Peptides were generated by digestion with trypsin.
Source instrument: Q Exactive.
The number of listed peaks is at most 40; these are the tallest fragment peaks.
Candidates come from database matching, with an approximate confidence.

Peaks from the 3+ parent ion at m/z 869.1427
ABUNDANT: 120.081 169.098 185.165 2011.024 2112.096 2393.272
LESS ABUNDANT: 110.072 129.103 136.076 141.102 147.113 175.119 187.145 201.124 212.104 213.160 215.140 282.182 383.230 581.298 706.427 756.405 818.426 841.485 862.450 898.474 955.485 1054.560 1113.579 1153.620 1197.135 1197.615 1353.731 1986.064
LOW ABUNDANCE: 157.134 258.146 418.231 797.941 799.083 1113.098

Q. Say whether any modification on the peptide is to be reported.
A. None.

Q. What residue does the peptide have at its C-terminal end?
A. Lysine, written K.

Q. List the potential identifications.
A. VIPAITSEAEAGISLVVHSEALAAEK (confidence 99%)

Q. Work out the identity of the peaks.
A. 147.113: y1+, 418.231: y4+, 818.426: y8+, 955.485: y9+, 1054.560: y10+, 1153.620: y11+, 1353.731: y13+, 797.941: y16++, 862.450: y17++, 2011.024: y20+, 2112.096: y21+, 1113.098: y22++, 2393.272: y24+, 1197.135: y24++, 213.160: b2+, 129.103: y1-H2O+, 258.146: y2-H2O+, 1986.064: b20-H2O+, 185.165: a2+, 141.102: int(PA-CO), 169.098: int(PA), 187.145: int(IT-CO), 201.124: int(IS), 215.140: int(IT), 282.182: int(IPA), 383.230: int(PAIT), 110.072: immonium H

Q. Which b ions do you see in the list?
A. b2.

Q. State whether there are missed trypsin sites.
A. It has none.